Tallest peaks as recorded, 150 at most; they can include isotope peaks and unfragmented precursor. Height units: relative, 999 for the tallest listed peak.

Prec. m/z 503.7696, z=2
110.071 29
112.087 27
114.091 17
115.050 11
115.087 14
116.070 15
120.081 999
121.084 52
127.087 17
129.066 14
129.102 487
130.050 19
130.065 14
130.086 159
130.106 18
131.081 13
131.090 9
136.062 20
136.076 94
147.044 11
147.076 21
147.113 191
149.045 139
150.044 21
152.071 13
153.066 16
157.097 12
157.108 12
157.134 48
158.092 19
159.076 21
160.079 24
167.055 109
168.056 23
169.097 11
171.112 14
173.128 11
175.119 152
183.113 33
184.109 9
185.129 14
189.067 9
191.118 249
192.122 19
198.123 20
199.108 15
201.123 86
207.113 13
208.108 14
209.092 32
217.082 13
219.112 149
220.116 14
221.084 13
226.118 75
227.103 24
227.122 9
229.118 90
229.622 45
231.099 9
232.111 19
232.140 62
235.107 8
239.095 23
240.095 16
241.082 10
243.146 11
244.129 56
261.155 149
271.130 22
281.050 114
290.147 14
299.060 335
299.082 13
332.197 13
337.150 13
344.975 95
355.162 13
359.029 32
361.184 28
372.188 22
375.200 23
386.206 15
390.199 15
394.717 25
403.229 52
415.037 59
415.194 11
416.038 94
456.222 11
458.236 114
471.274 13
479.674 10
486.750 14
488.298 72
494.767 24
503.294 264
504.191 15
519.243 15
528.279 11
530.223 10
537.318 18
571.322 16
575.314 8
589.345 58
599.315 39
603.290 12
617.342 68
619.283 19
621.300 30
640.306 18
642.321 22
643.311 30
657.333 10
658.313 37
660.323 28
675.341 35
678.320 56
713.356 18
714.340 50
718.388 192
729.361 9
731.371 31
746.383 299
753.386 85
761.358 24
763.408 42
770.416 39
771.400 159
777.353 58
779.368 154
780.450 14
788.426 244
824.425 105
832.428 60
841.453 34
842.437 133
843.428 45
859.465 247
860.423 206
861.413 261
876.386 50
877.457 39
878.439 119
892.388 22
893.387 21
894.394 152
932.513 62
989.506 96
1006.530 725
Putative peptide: FALREENK (confident, 99%)
Chemical formula: C44H71N13O14
Calculated monoisotopic mass: 1005.5243 Da
Precursor error: +0.3 ppm
Bond coverage: 7 of 7
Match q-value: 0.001
From protein: Acetyl-CoA carboxylase 1 (ACACA, Q13085)
Protein positions: 1011-1018
Cleavage: one end was not made by the enzyme
What each peak is: y(1) = 147.113, y(2) = 261.155, y(3) = 390.199, y(4) = 519.243, y(5) = 675.341, y(6) = 788.426, y(6)(2+) = 394.717, y(7) = 859.465, b(2) = 219.112, b(3) = 332.197, b(4) = 488.298, b(5) = 617.342, b(6) = 746.383, b(7) = 860.423, y(1)-H2O = 129.102, y(1)-NH3 = 130.086, y(2)-H2O = 243.146, y(2)-NH3 = 244.129, y(3)-H2O = 372.188, y(5)-H2O = 657.333, y(5)-NH3 = 658.313, y(6)-H2O = 770.416, y(6)-NH3 = 771.400, y(6)-NH3(2+) = 386.206, y(7)-H2O = 841.453, b(4)-NH3 = 471.274, b(6)-NH3 = 729.361, a(2) = 191.118, a(5) = 589.345, a(6) = 718.388, a(7) = 832.428, precursor-H2O(2+) = 494.767, precursor = 1006.530, internal AL-CO = 157.134, internal AL = 185.129, internal REE = 415.194, internal LREE = 528.279, immonium R-NH3 = 112.087, immonium F = 120.081, immonium F isotope = 121.084, y(1)-NH3 isotope = 131.090, a(2) isotope = 192.122, b(2) isotope = 220.116

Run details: The sample is from Homo sapiens. The sample: strain: HEK293T; material: cell lysate pulldown; extract: neutravidin affinity pulldown. The digest was prepared with trypsin. Instrument of acquisition: Orbitrap Exploris 480. The peak lists were processed by MaxQuant, which moves fragments of known charge to their 1+ m/z.